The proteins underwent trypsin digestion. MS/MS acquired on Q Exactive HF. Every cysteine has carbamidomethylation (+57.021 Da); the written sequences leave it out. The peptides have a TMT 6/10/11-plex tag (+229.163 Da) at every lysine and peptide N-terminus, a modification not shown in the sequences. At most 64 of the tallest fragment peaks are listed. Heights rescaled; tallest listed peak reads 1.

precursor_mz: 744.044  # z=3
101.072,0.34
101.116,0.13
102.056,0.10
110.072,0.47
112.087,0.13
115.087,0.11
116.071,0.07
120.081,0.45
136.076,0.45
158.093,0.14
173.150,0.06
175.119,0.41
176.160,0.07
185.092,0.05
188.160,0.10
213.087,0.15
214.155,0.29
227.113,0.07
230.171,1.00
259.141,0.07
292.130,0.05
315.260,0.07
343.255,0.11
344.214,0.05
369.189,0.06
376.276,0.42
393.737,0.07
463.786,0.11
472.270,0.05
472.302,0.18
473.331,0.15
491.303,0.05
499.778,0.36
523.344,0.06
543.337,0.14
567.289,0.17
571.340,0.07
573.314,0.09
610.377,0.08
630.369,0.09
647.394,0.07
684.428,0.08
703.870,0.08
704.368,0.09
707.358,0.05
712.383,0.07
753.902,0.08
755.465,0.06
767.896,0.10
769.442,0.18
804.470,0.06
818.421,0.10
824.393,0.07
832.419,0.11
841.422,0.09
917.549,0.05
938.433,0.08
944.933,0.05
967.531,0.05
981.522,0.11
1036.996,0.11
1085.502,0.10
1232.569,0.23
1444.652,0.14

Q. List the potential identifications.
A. LEASRPDFFNQEYQTR (0.99)

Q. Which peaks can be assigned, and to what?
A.
* 175.119 = y(1)
* 567.289 = y(4)
* 824.393 = y(6)
* 938.433 = y(7)
* 1085.502 = y(8)
* 1232.569 = y(9)
* 1444.652 = y(11)
* 343.255 = b(1)
* 472.302 = b(2)
* 543.337 = b(3)
* 630.369 = b(4)
* 393.737 = b(5)++
* 499.778 = b(7)++
* 573.314 = b(8)++
* 703.870 = b(10)++
* 767.896 = b(11)++
* 832.419 = b(12)++
* 158.093 = y(1)-NH3
* 259.141 = y(2)-NH3
* 769.442 = b(5)-NH3
* 981.522 = b(7)-NH3
* 315.260 = a(1)
* 185.092 = int PD-CO
* 213.087 = int PD
* 292.130 = int YQ
* 369.189 = int RPD
* 101.072 = immonium Q
* 102.056 = immonium E
* 112.087 = immonium R-NH3
* 120.081 = immonium F
* 136.076 = immonium Y
* 230.171 = cleaved tag
* 704.368 = b(10)++ iso1

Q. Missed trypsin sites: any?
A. Zero missed sites.

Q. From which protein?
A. Cytosolic iron-sulfur assembly component 3 (Ciao3, Q7TMW6), residues 251 to 266.

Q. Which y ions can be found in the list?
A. y1, y4, y6, y7, y8, y9 and y11.

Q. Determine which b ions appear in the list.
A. b1, b2, b3, b4, b5, b7, b8, b10, b11 and b12.